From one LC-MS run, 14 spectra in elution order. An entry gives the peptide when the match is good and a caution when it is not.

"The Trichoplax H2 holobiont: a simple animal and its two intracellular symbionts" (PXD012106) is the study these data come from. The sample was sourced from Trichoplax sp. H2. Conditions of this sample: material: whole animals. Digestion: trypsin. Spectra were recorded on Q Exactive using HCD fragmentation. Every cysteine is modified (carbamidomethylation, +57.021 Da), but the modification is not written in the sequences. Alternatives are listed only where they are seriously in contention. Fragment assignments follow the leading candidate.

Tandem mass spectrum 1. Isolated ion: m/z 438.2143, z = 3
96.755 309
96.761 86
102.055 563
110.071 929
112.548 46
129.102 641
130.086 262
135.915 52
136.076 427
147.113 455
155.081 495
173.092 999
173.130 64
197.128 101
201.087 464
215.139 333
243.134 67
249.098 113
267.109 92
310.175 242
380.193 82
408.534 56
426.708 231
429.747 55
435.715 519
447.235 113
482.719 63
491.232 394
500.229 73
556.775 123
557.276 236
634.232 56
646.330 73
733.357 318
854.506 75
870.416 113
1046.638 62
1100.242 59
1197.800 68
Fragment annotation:
y1 +K 147.11
y2 +Y 310.18
y3 +H 447.24
y5 +AQ 646.33
y6 +S 733.36
y7 +H 870.42
y7^2 435.72
y8^2 +E 500.23
y9^2 +I 556.78
b2 +AE 201.09
y1-H2O 129.10
y1-NH3 130.09
y7-H2O^2 426.71
y8-H2O^2 491.23
a2 173.09
EI-CO internal 215.14
EI internal 243.13
EH-H2O internal 249.10
EH internal 267.11
IEH internal 380.19
E immonium 102.06
H immonium 110.07
Y immonium 136.08
Candidate: AEIEHSAQHYK [0.99]
Formula: C57H85N17O19
Precursor mass error: +0.2 ppm

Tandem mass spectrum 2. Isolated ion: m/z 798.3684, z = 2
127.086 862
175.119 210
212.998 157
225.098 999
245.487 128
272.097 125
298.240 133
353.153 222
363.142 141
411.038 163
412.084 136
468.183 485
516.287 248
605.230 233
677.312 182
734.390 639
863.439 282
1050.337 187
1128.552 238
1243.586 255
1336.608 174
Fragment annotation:
y1 +R 175.12
y5 516.29
y8 +AFE 863.44
y10 +HQ 1128.55
y11 +D 1243.59
b2 +SH 225.10
b3 +Q 353.15
b4 +D 468.18
y12-H2O^2 677.31
Candidate: SHQDHQAFEGVNAR [0.90]
Formula: C66H98N24O23
Precursor mass error: -0.9 ppm

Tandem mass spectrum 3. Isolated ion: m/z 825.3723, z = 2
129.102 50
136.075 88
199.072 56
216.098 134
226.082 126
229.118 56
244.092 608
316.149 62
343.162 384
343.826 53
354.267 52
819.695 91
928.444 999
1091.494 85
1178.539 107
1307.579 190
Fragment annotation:
y8 928.44
y10 +SY 1178.54
y11 +E 1307.58
b2 +NE 244.09
b3 +V 343.16
b2-H2O 226.08
a2 216.10
EV internal 229.12
VES internal 316.15
Y immonium 136.08
Candidate: NEVESYPETNQSPR [0.90]
Formula: C68H104N20O28
Precursor mass error: -1.7 ppm

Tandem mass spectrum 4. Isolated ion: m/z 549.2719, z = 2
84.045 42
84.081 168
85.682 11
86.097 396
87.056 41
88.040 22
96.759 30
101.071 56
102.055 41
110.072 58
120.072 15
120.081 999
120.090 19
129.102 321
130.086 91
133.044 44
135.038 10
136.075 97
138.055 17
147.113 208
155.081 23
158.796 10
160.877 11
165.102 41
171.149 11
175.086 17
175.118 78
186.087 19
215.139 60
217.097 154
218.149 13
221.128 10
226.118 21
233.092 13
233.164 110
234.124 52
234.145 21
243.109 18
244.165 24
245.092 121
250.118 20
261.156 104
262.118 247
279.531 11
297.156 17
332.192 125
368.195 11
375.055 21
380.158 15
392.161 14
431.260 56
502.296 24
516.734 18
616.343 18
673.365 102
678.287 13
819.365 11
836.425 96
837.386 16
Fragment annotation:
y1 +K 147.11
y2 +N 261.16
y3 +A 332.19
y4 +V 431.26
y5 +A 502.30
y6 +N 616.34
y7 +G 673.37
y8 +Y 836.43
b2 +FN 262.12
b8 837.39
y1-H2O 129.10
y1-NH3 130.09
b2-NH3 245.09
a2 234.12
NA internal 186.09
GNA internal 243.11
K-NH3 immonium 84.08
N immonium 87.06
F immonium 120.08
Y immonium 136.08
Candidate: FNYGNAVANK [0.99]
Formula: C49H72N14O15
Precursor mass error: -0.8 ppm

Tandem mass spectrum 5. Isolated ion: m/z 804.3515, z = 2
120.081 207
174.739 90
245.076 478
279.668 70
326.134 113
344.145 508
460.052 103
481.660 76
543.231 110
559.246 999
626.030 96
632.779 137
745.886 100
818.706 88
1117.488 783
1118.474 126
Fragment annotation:
y10 1117.49
y10^2 559.25
y11^2 +F 632.78
b2 +ED 245.08
b3 +V 344.15
b3-H2O 326.13
PCER internal 543.23
F immonium 120.08
Candidate: EDVFPCERPGCGGK [0.60]

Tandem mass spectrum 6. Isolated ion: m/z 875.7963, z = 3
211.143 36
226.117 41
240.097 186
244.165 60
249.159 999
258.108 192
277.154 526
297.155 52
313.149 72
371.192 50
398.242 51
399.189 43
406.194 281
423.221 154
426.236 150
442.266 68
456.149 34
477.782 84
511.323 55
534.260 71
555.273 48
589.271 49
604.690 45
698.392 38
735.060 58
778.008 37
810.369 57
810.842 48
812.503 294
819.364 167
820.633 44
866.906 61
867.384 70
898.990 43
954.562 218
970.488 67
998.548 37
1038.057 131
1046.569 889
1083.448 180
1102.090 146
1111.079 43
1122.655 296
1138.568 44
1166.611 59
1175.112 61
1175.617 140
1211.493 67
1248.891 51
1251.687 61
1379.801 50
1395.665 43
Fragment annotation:
y2 +PK 244.17
y4 +PT 442.27
y9 954.56
y9^2 477.78
y11 +PA 1122.66
y12 +E 1251.69
y13 +K 1379.80
y20^2 1046.57
y22^2 +EQ 1175.11
b2 +YL 277.15
b3 +E 406.19
b4 +Q 534.26
y20-NH3^2 1038.06
y21-NH3^2 1102.09
y22-NH3^2 1166.61
a2 249.16
PI internal 211.14
QP internal 226.12
EQ-H2O internal 240.10
EQ internal 258.11
PQA internal 297.16
LEQ internal 371.19
KEPA internal 426.24
y22^2 M+1 1175.62
Candidate: YLEQPQASETVKEPAPISSKPTPK [0.90]
Formula: C117H189N29O39
Precursor mass error: -1.0 ppm

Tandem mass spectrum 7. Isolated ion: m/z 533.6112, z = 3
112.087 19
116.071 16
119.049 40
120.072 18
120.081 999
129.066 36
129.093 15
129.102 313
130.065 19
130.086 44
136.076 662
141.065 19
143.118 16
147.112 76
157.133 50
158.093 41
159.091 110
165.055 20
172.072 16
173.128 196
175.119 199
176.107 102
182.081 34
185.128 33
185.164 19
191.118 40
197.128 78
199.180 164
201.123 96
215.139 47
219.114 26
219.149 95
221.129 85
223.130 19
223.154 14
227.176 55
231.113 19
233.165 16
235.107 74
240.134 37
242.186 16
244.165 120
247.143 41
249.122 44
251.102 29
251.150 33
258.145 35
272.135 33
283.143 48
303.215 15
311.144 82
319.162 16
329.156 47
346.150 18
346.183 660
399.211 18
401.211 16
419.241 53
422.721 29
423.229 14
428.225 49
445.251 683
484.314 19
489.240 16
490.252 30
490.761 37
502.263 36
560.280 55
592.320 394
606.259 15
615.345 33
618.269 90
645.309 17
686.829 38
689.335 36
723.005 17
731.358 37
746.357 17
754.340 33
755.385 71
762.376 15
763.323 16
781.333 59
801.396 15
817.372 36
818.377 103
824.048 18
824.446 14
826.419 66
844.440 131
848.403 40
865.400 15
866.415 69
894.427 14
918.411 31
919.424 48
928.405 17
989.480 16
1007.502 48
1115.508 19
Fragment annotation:
y1 +R 175.12
y3 +GN 346.18
y4 +V 445.25
y4^2 223.13
y5 +F 592.32
y6 +Y 755.39
y10 1115.51
y12^2 +KE 686.83
b2 +IL 227.18
b4 +KE 484.31
b8 844.44
b8^2 422.72
b9 +Y 1007.50
y1-NH3 158.09
y2-NH3 272.14
y3-NH3 329.16
y4-NH3 428.23
b8-H2O 826.42
b9-H2O 989.48
a2 199.18
GN internal 172.07
FV-CO internal 219.15
KE-H2O internal 240.13
LK internal 242.19
FV internal 247.14
KE internal 258.15
R-NH3 immonium 112.09
F immonium 120.08
Y immonium 136.08
Candidate: ILKESTGDYFVGNR [0.99]
Formula: C71H111N19O23
Precursor mass error: +1.1 ppm

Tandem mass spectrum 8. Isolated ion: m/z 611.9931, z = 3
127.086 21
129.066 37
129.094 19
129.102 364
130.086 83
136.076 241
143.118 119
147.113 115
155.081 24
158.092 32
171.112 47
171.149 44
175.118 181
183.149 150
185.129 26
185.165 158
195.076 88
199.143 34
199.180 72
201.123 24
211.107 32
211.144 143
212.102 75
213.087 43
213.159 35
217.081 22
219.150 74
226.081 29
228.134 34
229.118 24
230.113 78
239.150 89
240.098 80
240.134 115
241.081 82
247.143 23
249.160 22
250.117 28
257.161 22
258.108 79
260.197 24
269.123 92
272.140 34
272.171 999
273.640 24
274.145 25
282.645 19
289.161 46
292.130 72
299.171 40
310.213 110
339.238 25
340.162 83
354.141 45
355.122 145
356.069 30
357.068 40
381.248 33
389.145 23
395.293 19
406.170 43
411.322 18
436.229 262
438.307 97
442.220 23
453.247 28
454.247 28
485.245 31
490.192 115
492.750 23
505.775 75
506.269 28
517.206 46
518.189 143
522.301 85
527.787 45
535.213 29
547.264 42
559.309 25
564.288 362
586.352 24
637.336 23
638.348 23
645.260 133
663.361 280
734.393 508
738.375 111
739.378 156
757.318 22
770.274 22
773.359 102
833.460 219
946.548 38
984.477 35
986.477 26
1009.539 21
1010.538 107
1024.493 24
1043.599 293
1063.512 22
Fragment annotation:
y1 +R 175.12
y2 +N 289.16
y3 +F 436.23
y4 +Q 564.29
y4^2 282.65
y5 +V 663.36
y6 +A 734.39
y7 +V 833.46
y8 +L 946.55
y9 +P 1043.60
y9^2 522.30
y10^2 +K 586.35
b2 +QE 258.11
b4 +NY 535.21
y1-NH3 158.09
y4-NH3 547.26
b2-H2O 240.10
b2-NH3 241.08
b3-H2O 354.14
b3-NH3 355.12
b4-H2O 517.21
b4-NH3 518.19
b5-H2O 645.26
b6-H2O 773.36
b8-NH3 984.48
a2 230.11
VA-CO internal 143.12
VA internal 171.11
PL-CO internal 183.15
LV-CO internal 185.17
PL internal 211.14
LV internal 213.16
VQ internal 228.13
QK internal 257.16
YQ internal 292.13
AVQ internal 299.17
PLV internal 310.21
KPL internal 339.24
PLVA internal 381.25
NYQ internal 406.17
KPLV internal 438.31
Y immonium 136.08
Candidate: QENYQKPLVAVQFNR [0.99]
Formula: C82H128N24O24
Precursor mass error: +2.3 ppm

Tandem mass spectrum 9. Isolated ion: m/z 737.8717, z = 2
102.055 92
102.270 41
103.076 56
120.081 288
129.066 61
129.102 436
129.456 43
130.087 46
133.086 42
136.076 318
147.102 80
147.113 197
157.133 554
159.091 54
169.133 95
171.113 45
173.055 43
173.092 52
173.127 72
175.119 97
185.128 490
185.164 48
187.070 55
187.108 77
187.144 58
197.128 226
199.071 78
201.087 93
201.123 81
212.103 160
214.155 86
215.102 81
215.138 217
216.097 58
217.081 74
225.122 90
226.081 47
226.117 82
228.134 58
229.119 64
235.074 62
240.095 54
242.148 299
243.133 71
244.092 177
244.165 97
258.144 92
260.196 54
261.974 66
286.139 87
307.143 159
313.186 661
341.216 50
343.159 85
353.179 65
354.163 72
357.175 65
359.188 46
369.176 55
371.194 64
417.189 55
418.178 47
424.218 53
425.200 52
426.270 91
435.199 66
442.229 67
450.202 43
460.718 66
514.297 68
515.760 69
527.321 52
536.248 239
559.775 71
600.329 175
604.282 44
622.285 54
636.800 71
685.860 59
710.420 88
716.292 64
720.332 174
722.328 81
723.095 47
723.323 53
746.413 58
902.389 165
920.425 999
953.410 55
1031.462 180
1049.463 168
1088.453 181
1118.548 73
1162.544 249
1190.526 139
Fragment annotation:
y1 +K 147.11
y2 +C 307.14
y3 +Q 435.20
y4 +T 536.25
y5 +W 722.33
y7 +PT 920.43
y7^2 460.72
y8 +E 1049.46
y9 +L 1162.54
b2 +AL 185.13
b3 +Q 313.19
b4 +L 426.27
y1-H2O 129.10
y1-NH3 130.09
y3-H2O 417.19
y3-NH3 418.18
y8-H2O 1031.46
y10-H2O^2 636.80
a2 157.13
QLE-H2O internal 353.18
QLE internal 371.19
E immonium 102.06
W immonium 159.09
Candidate: ALQLEPTWTQCK [0.99]
Formula: C65H103N17O20S
Precursor mass error: +0.2 ppm

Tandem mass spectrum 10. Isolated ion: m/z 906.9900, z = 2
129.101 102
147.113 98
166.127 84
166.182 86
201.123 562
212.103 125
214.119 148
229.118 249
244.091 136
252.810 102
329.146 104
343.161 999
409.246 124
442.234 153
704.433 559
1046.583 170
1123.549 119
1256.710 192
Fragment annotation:
y1 +K 147.11
y3 +YV 409.25
y6 +PVV 704.43
y9 +DQV 1046.58
y11 +PI 1256.71
b2 +DL 229.12
b3 +N 343.16
b4 +V 442.23
y1-H2O 129.10
a2 201.12
NV internal 214.12
DQ internal 244.09
NVD internal 329.15
Candidate: DLNVDPIDQVPVVYVK [0.99]
Formula: C83H133N19O26
Precursor mass error: -0.8 ppm

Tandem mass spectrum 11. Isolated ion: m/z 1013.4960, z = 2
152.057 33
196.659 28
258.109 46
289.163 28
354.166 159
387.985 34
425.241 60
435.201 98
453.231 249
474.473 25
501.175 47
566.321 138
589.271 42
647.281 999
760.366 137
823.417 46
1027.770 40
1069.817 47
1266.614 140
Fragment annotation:
y3 +CQK 435.20
y5 +PD 647.28
y6 +I 760.37
b3 +(pyro)-QIE 354.17
b4 +V 453.23
b5 +L 566.32
b7 +QE 823.42
b11 1266.61
a4 425.24
QE internal 258.11
PDCQ internal 501.18
Candidate: (pyro)-QIEVLQESENIIPDCQK [0.90]
Formula: C86H140N22O32S
Precursor mass error: +2.5 ppm

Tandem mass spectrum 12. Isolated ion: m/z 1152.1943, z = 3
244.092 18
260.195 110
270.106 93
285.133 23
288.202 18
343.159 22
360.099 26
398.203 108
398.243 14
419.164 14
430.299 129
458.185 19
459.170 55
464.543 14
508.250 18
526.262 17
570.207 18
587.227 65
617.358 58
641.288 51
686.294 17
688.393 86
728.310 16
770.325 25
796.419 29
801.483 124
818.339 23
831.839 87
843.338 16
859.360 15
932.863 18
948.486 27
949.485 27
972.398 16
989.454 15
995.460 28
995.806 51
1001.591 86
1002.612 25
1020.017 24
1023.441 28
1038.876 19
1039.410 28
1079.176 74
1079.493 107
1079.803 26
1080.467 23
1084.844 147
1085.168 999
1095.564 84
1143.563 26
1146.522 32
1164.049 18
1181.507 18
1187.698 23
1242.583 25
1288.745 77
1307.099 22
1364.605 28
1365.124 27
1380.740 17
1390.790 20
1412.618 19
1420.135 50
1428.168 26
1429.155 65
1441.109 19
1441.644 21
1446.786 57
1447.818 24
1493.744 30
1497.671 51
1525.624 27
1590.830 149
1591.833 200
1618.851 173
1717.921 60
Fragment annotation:
y2 +IK 260.20
y4 +GI 430.30
y10 948.49
y11 +F 1095.56
y15 1493.74
y16 +P 1590.83
y26^2 1428.17
b7 728.31
b8 +D 843.34
b9 +E 972.40
b16^2 932.86
p-NH3^3 1146.52
y10 M+1 949.49
y16 M+1 1591.83
Candidate: SDPGDKQDEFTCAEFHPDGLIFGTGTSDGIIK [0.90]
Formula: C150H224N38O54S
Precursor mass error: -1.7 ppm

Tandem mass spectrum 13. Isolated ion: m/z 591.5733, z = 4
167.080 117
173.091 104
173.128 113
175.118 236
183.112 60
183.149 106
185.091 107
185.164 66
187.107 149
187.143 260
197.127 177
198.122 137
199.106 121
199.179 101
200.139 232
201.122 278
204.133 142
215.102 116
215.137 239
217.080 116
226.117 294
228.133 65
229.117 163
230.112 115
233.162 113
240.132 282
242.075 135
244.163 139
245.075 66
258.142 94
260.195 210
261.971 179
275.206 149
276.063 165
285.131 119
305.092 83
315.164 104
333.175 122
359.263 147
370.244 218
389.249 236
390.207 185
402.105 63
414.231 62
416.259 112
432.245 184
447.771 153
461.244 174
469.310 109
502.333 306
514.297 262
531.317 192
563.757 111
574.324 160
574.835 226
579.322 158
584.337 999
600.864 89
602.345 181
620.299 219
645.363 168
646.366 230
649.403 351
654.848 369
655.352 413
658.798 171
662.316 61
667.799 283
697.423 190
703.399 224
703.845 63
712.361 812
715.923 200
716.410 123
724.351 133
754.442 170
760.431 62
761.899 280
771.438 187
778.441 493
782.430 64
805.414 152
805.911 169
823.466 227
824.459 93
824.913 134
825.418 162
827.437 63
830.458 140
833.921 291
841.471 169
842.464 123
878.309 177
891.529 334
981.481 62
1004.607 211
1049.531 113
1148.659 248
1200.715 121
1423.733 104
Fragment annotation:
y2 +KK 275.21
y3 +N 389.25
y4 +L 502.33
y5 +F 649.40
y6 +E 778.44
y7 +L 891.53
y8 +L 1004.61
y10 +GS 1148.66
y10^2 574.84
y11^2 +C 654.85
y12 +D 1423.73
y12^2 712.36
y13^2 +V 761.90
y14^2 +S 805.41
y15^2 +G 833.92
b3 +KQL 370.24
b4 +V 469.31
b5 +D 584.34
b6 +L 697.42
b7 +G 754.44
b8 +S 841.47
y6-H2O 760.43
y12-NH3^2 703.85
y15-H2O^2 824.91
y15-NH3^2 825.42
b2-NH3 240.13
b8-H2O 823.47
b8-NH3 824.46
SL-CO internal 173.13
SL-H2O internal 183.11
SV internal 187.11
LN-CO internal 200.14
SL internal 201.12
VD internal 215.10
LN internal 228.13
DL internal 229.12
LGS internal 258.14
DC internal 276.06
CGS internal 305.09
y11^2 M+1 655.35
y14^2 M+1 805.91
Candidate: KQLVDLGSVDCGSLLEFLNKK [0.99]
Formula: C104H175N27O33S
Precursor mass error: +3.2 ppm
Apparently also in the isolation window: HFQKFEDTTEALAAATAVVEGK/4 at m/z 591.55, with y2 204.13, b2 285.13, y3 333.18, y4 432.25, y6 602.35, y7 703.40

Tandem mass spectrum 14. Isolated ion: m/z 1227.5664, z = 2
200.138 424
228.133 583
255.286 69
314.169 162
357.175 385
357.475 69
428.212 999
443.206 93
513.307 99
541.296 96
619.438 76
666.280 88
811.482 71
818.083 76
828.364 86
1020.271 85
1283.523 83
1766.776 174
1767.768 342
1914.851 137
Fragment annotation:
y14 1766.78
b2 +NI 228.13
b3 +E 357.18
b4 +A 428.21
b5 +I 541.30
a2 200.14
IEA internal 314.17
y14 M+1 1767.77
Candidate: NIEAIFPDYVFNEFYHYVSS [0.90]
Formula: C118H156N24O34
Precursor mass error: -1.4 ppm